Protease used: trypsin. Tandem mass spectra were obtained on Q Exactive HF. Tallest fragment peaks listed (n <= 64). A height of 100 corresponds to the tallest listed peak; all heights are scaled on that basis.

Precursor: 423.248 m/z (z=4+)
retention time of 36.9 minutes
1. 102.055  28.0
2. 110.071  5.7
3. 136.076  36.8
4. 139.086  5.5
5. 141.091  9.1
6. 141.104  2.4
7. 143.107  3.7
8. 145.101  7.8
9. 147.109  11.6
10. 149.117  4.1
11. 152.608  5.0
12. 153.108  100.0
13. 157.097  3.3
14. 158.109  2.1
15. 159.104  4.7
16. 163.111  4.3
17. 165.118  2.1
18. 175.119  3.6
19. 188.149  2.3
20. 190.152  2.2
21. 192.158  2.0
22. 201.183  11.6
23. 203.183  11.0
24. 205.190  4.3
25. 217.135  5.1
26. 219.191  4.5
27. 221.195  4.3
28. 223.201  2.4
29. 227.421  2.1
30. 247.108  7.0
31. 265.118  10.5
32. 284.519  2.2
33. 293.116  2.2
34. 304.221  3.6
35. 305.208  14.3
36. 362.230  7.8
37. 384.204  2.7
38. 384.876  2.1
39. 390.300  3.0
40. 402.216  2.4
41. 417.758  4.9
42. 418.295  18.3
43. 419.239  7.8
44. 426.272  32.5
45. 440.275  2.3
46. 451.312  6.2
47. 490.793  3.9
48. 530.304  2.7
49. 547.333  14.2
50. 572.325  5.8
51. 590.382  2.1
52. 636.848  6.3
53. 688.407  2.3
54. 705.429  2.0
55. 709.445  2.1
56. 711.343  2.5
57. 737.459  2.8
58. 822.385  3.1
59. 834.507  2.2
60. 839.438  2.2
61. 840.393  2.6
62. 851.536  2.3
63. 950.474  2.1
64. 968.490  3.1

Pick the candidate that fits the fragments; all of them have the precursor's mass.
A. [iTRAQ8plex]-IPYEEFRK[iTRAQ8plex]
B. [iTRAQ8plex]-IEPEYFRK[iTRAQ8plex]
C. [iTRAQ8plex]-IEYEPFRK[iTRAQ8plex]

[iTRAQ8plex]-IEYEPFRK[iTRAQ8plex], labeled C.

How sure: very high
Peak identities: 451.312 (y1), 851.536 (y4), 426.272 (y4++), 284.519 (y4+++), 490.793 (y5++), 572.325 (y6++), 636.848 (y7++), 418.295 (b1), 547.333 (b2), 839.438 (b4), 590.382 (y2-NH3), 737.459 (y3-NH3), 834.507 (y4-NH3), 417.758 (y4-NH3++), 390.300 (a1), 102.055 (Imm-E), 136.076 (Imm-Y)